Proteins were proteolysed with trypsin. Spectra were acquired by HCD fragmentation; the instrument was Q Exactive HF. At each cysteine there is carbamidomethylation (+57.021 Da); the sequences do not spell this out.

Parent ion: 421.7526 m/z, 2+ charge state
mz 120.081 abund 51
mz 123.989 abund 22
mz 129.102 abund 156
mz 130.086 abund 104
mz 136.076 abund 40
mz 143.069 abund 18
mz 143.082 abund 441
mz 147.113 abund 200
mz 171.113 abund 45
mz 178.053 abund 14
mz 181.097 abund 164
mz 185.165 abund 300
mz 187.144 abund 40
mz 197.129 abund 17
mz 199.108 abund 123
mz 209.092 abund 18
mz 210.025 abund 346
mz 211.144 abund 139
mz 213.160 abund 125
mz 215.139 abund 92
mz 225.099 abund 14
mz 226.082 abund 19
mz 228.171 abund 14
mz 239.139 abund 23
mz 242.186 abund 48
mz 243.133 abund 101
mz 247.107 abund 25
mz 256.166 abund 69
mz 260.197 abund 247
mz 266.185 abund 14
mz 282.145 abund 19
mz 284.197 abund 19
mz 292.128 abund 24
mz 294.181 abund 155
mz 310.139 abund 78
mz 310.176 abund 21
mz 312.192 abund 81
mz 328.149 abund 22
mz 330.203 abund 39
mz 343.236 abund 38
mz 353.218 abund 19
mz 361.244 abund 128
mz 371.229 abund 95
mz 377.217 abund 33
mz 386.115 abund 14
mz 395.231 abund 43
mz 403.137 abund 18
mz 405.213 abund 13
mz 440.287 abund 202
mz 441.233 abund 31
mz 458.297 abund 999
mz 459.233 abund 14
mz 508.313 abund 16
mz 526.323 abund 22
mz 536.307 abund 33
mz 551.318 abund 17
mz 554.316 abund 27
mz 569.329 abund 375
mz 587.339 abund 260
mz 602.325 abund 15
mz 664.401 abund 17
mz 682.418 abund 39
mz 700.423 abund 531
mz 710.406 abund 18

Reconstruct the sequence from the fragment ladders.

The 2+ precursor ion, m/z 421.7526, has neutral mass 841.491 Da.

y ions in order from the C-terminus, measured from water plus a proton (19.018):
y1 147.113: +128.095 = K
y2 260.197: +113.084 = L/I
y3 361.244: +101.047 = T
y4 458.297: +97.053 = P
y5 587.339: +129.042 = E
y6 700.423: +113.084 = L/I
The last y ion falls 142.07 short of MH+, which corresponds to possibly A + A

In the b series, reading runs from the N-terminus and begins at a proton (1.007):
b 143.082: +142.075 = possibly A + A
b 256.166: +113.084 = L/I

Combined: (142.075 Da)LEPTLK. These steps give only the mass of each gap. Read L as L or I.

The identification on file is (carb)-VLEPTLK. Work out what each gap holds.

The gap of 142.075 is (carb)-V, calculated 142.074.
The whole peptide comes to 841.491 Da, against 841.491 measured.

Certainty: fairly confident
What each peak is: y(1)-18 at 129.10; y(1)-17 at 130.09; b(1) at 143.08; y(1) at 147.11; internal PT-28 at 171.11; internal PT-18 at 181.10; internal TL-28 at 187.14; internal TL-18 at 197.13; internal PT at 199.11; internal TL at 215.14; a(2) at 228.17; y(2)-18 at 242.19; internal LE at 243.13; b(2) at 256.17; y(2) at 260.20; internal PTL-18 at 294.18; internal EPT-18 at 310.14; internal PTL at 312.19; internal EPT at 328.15; y(3)-18 at 343.24; y(3) at 361.24; y(4)-18 at 440.29; internal LEPT at 441.23; y(4) at 458.30; y(5)-18 at 569.33; y(5) at 587.34; y(6)-18 at 682.42; y(6) at 700.42